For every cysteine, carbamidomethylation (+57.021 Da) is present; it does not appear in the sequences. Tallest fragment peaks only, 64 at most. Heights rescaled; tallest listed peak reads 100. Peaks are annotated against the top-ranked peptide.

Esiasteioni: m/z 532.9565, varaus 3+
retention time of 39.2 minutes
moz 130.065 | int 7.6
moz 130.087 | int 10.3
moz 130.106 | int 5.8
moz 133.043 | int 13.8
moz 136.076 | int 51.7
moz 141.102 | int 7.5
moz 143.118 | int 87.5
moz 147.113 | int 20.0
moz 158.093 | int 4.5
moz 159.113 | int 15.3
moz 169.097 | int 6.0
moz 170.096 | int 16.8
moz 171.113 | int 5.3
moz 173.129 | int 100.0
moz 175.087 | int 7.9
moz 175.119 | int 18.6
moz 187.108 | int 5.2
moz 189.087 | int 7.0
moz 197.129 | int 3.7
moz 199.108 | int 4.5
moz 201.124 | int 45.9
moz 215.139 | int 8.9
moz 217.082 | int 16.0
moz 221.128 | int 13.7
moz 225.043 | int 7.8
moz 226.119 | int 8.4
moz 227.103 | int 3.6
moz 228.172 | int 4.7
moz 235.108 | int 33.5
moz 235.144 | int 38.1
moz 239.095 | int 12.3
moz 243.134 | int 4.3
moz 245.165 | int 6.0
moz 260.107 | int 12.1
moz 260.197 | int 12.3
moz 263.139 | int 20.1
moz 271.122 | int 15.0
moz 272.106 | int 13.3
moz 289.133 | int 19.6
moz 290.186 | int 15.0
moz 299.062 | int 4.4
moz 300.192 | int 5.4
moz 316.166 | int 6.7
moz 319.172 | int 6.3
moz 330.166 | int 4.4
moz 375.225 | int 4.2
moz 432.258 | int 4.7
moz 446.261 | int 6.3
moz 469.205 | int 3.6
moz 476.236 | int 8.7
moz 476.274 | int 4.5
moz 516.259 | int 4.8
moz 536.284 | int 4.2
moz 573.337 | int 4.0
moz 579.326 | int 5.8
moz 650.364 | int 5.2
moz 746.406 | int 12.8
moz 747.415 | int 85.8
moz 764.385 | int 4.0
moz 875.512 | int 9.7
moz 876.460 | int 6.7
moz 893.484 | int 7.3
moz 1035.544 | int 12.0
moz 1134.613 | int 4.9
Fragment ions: y1+ +R = 175.119; y3+ +GS = 319.172; y4+ +I = 432.258; y5+ +F = 579.326; y6+ +A = 650.364; y7+ +P = 747.415; y8+ +K = 875.512; y9+ +C = 1035.544; y10+ +V = 1134.613; b2+ +SL = 201.124; b3+ +V = 300.192; y1-NH3+ = 158.093; y13-H2O++ = 746.406; a2+ = 173.129; PAF internal = 316.166; imm. C(cam) = 133.043; imm. Y = 136.076
Assignment: SLVYVCKPAFIGSR, probability 99%
Mods: only the fixed ones
Monoisotopic mass: 1595.8494 Da
Precursor error: -1.1 ppm
Explained intensity: 42%
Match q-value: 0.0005
Taxon: Equus caballus
Cleavage: one end was not made by the enzyme
Residues the ladder does not order: S1-L2, G12-S13

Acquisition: Organism(s): Equus caballus. Synovial fluid treated with hyaluronidase, low-abundance proteins enriched with ProteoMiner beads, on-bead trypsin digestion with RapiGest; nano-LC C18 2 h gradient, Q Exactive HF positive DDA top12 HCD; Progenesis QI label-free quantification. Experimental condition: material: synovial fluid; health: healthy; collection: post mortem, abattoir; extract: ProteoMiner low-abundance protein enrichment, on-bead tryptic digest. Proteolysis: trypsin.